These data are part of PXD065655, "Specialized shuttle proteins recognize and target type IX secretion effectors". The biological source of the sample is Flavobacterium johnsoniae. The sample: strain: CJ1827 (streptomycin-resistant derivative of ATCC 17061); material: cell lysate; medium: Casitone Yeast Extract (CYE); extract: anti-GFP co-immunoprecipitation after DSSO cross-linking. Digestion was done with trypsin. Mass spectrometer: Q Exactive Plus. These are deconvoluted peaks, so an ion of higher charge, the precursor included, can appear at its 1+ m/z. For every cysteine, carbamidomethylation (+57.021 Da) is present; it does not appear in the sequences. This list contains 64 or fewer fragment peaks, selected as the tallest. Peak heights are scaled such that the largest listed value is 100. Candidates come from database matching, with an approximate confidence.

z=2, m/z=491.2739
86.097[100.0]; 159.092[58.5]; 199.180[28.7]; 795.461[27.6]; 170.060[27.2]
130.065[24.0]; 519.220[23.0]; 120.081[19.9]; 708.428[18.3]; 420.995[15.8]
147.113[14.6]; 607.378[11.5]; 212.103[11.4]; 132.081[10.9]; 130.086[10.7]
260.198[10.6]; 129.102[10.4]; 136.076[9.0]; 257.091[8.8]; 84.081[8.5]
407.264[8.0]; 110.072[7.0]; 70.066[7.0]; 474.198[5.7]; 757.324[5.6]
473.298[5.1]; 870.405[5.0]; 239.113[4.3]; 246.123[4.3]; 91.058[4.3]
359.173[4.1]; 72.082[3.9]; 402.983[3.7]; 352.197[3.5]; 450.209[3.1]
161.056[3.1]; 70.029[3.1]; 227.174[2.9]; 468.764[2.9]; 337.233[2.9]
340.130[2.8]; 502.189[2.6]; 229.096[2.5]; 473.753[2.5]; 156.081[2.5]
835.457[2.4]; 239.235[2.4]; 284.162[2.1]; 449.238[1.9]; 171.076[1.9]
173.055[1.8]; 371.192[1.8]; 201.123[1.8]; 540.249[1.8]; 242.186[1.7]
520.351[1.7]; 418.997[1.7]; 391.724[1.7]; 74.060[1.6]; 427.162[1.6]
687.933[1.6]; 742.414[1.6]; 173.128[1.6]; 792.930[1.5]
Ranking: {"WSTSLFLK": "99%"}
Elemental formula: C48H72N10O12
Intensity explained: 53%
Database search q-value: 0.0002
Residues whose order the peaks leave open: none
Peak annotations: y1+ (147.113), y2+ (260.198), y3+ (407.264), y4+ (520.351), y5+ (607.378), y6+ (708.428), y7+ (795.461), y1-H2O+ (129.102), y1-NH3+ (130.086), y2-H2O+ (242.186), a2+ (246.123), internal SL-CO (173.128), internal SL (201.123), internal TSLF (449.238), immonium T (74.060), immonium K-NH3 (84.081), immonium L/I (86.097), immonium F (120.081), immonium W (159.092)